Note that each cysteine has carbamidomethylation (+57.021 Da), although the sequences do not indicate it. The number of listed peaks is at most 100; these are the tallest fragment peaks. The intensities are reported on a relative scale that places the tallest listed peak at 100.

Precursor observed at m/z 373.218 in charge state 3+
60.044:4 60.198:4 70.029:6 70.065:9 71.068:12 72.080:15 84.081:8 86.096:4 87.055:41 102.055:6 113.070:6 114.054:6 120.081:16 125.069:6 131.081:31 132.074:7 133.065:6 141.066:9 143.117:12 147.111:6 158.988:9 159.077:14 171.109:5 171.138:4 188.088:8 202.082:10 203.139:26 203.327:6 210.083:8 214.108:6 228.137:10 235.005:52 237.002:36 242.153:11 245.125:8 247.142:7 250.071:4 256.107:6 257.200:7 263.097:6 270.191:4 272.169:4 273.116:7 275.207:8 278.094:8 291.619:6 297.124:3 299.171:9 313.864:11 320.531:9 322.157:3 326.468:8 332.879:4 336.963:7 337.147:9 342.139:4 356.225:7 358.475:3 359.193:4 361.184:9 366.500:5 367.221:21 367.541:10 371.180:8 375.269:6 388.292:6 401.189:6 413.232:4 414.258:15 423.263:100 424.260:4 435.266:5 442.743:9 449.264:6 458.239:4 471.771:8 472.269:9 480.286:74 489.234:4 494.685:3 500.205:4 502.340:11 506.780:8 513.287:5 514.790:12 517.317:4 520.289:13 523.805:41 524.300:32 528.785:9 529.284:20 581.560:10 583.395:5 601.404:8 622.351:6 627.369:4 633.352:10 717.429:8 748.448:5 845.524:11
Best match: ASNPFVNLKK, probability 99%
PTMs: none
Monoisotopic mass: 1116.6291 Da
Matched intensity: 41%
Bond coverage: 8 of 9
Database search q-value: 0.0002
Order not fixed by the main ion series: P4-F5
Marked peaks: imm. S 60.04 | imm. P 70.07 | imm. V 72.08 | imm. K-NH3 84.08 | imm. L/I 86.10 | imm. N 87.06 | imm. F 120.08 | a2 131.08 | b2-H2O 141.07 | y1 147.11 | b2 159.08 | a3 245.13 | b3 273.12 | y2 275.21 | int. FVN 361.18 | precursor-NH3(3+) 367.54 | y3 388.29 | y7(2+) 423.26 | int. NPFV 458.24 | y8-NH3(2+) 471.77 | y8(2+) 480.29 | y4 502.34 | y9(2+) 523.81 | y5 601.40 | y7 845.52

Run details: Organism(s): Morus alba. Conditions of this sample: material: suspension culture cells; extract: total protein, phenol extraction, tryptic digest; time: 48 h. Peptides were produced with trypsin as the protease. Instrument: 6550 iFunnel Q-TOF LC/MS (fragmentation by CID).